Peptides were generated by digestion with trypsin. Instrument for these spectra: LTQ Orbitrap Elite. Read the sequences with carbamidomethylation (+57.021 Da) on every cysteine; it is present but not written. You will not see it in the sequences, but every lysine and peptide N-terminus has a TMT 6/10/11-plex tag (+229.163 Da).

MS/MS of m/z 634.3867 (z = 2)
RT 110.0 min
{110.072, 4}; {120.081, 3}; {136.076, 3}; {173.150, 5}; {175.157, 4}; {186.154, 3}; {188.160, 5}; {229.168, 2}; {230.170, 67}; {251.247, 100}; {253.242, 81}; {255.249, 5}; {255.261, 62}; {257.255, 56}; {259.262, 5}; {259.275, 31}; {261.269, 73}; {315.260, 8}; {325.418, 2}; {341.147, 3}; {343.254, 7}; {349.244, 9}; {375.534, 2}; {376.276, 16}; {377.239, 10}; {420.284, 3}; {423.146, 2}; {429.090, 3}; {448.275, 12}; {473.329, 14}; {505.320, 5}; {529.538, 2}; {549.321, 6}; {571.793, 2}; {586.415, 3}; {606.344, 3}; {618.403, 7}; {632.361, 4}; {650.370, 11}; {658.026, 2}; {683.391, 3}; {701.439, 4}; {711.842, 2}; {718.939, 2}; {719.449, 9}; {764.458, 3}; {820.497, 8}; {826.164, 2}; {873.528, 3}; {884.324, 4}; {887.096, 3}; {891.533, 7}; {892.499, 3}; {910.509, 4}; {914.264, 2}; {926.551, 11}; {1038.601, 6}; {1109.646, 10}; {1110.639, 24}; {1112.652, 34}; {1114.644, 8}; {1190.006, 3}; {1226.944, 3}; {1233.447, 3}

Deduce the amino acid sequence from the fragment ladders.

The neutral mass is 1266.759 Da for the 2+ precursor at m/z 634.3867.

y ladder from the C-terminus, baseline water + proton = 19.018:
y1 376.276: +357.258 = K(+229.16)
y2 505.320: +129.044 = E
y3 618.403: +113.083 = L/I
y4 719.449: +101.046 = T
y5 820.497: +101.048 = T
y6 891.533: +71.036 = A
Difference between MH+ and the last y ion: 376.23 = F with the terminal +229.16

Reading the b ions from the N-terminus, with a proton (1.007) as the start:
b1 377.239: +376.232 = F with the terminal +229.16
b2 448.275: +71.036 = A
b3 549.321: +101.046 = T
b4 650.370: +101.049 = T
b6 892.499: +242.129 = tentatively E + L/I, order unknown
Gap between the last b ion and the whole peptide (MH+, less water): 357.26 = K(+229.16)

The spectrum is assigned to FATTLEK, calculated mass 1266.759 Da. The ladders do not distinguish L from I.

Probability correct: 0.99
Explained peaks: immonium F = 120.081, tag ion = 230.170, a(1) = 349.244, y(1) = 376.276, b(1) = 377.239, a(2) = 420.284, b(2) = 448.275, y(2) = 505.320, b(3) = 549.321, y(3) = 618.403, b(4)-H2O = 632.361, b(4) = 650.370, y(4)-H2O = 701.439, y(4) = 719.449, y(5) = 820.497, y(6)-H2O = 873.528, y(6) = 891.533, b(6) = 892.499